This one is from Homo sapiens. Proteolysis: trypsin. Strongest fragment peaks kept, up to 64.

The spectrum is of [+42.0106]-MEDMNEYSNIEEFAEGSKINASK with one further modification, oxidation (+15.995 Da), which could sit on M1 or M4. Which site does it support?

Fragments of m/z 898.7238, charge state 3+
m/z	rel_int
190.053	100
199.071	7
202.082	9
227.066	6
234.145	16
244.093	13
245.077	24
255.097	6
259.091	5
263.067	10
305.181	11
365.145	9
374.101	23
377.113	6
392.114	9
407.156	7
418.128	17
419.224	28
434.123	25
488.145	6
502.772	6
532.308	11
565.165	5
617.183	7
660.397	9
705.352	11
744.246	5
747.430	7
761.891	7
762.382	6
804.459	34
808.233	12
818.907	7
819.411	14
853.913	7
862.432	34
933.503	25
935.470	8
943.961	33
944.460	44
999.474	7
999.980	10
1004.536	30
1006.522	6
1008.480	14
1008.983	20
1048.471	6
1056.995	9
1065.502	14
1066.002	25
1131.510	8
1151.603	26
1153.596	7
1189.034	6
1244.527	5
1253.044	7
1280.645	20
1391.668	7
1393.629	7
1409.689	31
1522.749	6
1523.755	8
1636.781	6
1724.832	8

The position is M1, as in [+42.0106]-M[+15.9949]EDMNEYSNIEEFAEGSKINASK. Evidence: b1 at 190.053, b3 at 434.123 and y22²⁺ at 1253.044. Fits M1. Does not fit M4.

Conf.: 0.85
Other candidates: [+42.0106]-MEDM[+15.9949]NEYSNIEEFAEGSKINASK [0.10]
Interpreted peaks, taking the likeliest candidate: y2 +SK (234.145); y3 +A (305.181); y4 +N (419.224); y5 +I (532.308); y6 +K (660.397); y7 +S (747.430); y8 +G (804.459); y9 +E (933.503); y10 +A (1004.536); y10²⁺ (502.772); y11 +F (1151.603); y12 +E (1280.645); y13 +E (1409.689); y13²⁺ (705.352); y14²⁺ +I (761.891); y15²⁺ +N (818.907); y16²⁺ +S (862.432); y17²⁺ +Y (943.961); y18²⁺ +E (1008.480); y19²⁺ +N (1065.502); y22²⁺ +EDM (1253.044); b1 +[+42.0106]-M[+15.9949] (190.053); b3 +ED (434.123); b4 +M (565.165); y13-H2O (1391.668); y16-NH3²⁺ (853.913); y18-H2O²⁺ (999.474); y19-NH3²⁺ (1056.995); b2-CH4SO (255.097); b6-CH4SO (744.246); int SN (202.082); int ED-H2O (227.066); int NE (244.093); int ED (245.077); int EE (259.091); int YSN (365.145); int NEY (407.156); y15²⁺ isotope (819.411); y17²⁺ isotope (944.460); y18-H2O²⁺ isotope (999.980); y18²⁺ isotope (1008.983); y19²⁺ isotope (1066.002)